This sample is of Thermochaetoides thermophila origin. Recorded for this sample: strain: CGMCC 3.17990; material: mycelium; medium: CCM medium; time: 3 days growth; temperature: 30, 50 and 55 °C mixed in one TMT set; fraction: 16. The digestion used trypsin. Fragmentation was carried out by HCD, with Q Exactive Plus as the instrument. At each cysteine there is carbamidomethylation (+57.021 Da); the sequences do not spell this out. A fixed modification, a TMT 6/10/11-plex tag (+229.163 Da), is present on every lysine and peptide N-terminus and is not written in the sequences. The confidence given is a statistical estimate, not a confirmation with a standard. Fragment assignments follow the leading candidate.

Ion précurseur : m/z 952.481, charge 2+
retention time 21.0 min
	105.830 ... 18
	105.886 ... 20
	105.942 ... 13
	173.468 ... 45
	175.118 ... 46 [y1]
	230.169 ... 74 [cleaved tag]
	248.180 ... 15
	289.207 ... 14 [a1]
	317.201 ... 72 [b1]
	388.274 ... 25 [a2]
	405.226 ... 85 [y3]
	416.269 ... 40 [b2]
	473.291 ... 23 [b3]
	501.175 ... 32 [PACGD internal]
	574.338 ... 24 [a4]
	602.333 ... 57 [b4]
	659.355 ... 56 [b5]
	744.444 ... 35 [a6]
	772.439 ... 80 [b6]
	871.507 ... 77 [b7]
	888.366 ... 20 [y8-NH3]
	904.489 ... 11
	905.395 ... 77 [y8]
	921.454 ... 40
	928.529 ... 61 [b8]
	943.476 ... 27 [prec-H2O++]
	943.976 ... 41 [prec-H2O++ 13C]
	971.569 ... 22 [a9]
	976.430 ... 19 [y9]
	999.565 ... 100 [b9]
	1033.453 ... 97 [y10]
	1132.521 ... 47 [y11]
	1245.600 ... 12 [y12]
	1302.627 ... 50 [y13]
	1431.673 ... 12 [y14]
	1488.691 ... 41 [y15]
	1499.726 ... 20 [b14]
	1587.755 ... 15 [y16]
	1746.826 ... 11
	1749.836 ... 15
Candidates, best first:
- SVGEGLVGAPACGDVMR [firm]
Mods: only the fixed ones
Chemical formula: C76[13C]4H135N22[15N]O26S2
Monoisotopic mass: 1902.9495 Da
Explained intensity: 88%
Order not fixed by the main ion series: P10-D14, V15-M16